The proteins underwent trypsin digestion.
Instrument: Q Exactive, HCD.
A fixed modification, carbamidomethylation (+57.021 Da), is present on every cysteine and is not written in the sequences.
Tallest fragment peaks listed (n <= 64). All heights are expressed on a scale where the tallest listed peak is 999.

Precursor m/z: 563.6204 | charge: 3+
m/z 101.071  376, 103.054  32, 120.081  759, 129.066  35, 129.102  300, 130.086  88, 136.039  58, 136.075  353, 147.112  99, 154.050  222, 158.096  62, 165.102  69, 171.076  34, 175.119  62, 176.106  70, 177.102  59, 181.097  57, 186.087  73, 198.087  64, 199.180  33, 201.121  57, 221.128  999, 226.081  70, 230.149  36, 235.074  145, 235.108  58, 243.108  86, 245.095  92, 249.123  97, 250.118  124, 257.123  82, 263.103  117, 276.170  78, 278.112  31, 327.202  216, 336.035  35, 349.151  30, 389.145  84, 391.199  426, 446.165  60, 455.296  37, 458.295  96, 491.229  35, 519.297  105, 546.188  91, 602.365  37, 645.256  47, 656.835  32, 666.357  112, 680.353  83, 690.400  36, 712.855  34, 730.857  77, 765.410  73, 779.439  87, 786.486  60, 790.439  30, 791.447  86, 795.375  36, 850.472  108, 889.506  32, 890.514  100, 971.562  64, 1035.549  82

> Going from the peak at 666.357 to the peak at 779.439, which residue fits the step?
They sit 113.082 apart, and that matches leucine or isoleucine (L/I) (residue mass 113.084).

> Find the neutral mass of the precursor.
1687.839 Da, which is the difference m/z − 1.00728 multiplied by 3.

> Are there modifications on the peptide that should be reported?
Yes, the following: oxidation on M13.

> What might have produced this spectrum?
1. TFQNYGQALFKPM[Oxidation]K 90%
2. TFQNYGQALFKP[Oxidation]MK 5%
The site of the modification is ambiguous.

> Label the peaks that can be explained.
- a2, 221.13
- imm F, 120.08
- y3, 391.20
- imm Q, 101.07
- imm Y, 136.08
- y1-H2O, 129.10
- y3-CH4SO, 327.20
- internal NY-CO, 250.12
- y5, 666.36
- y7, 850.47
- y4, 519.30
- y1, 147.11
- b2, 249.12
- internal PM[Oxidation], 245.10
- y1-NH3, 130.09
- y6, 779.44
- internal QN, 243.11
- y9, 1035.55
- internal GQA, 257.12
- internal FK, 276.17
- internal GQ, 186.09
- y9-CH4SO, 971.56
- y7-CH4SO, 786.49
- y4-CH4SO, 455.30
- y5-CH4SO, 602.37
- y2-CH4SO, 230.15
- b4, 491.23
- y11^2, 656.84
- internal NY, 278.11
- internal YGQ, 349.15

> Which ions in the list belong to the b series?
b2 and b4.

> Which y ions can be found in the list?
y1, y3, y4, y5, y6, y7, y9 and y11.

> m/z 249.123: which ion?
m/z 249.123 is identified as b2, representing the first 2 residues (TF), charge 1+.